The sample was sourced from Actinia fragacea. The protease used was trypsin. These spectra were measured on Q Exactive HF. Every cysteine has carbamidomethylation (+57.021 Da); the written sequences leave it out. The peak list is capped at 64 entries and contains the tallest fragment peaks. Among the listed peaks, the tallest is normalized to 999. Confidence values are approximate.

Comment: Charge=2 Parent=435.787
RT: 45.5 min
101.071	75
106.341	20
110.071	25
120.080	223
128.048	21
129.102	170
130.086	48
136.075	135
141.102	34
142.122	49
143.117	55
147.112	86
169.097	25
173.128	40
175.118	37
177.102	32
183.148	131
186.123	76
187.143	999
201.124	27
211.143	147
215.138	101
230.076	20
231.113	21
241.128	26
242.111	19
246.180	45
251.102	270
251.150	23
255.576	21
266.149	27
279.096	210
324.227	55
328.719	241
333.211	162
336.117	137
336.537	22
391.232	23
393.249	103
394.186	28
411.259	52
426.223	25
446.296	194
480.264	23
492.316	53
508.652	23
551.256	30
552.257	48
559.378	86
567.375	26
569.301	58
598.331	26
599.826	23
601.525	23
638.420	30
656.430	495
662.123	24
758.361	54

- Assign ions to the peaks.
  187.143,a(2)
656.430,y(6)
328.719,y(6)^2
446.296,y(4)
129.102,y(1)-H2O
333.211,y(3)
211.143,int IP
183.148,int IP-CO
215.138,b(2)
559.378,y(5)
147.112,y(1)
324.227,int IPL
411.259,int PLLS
130.086,y(1)-NH3
246.180,y(2)
173.128,int LS-CO
638.420,y(6)-H2O
201.124,int LS

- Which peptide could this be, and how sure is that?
  #1 TIPLLSVK (prob. 99%)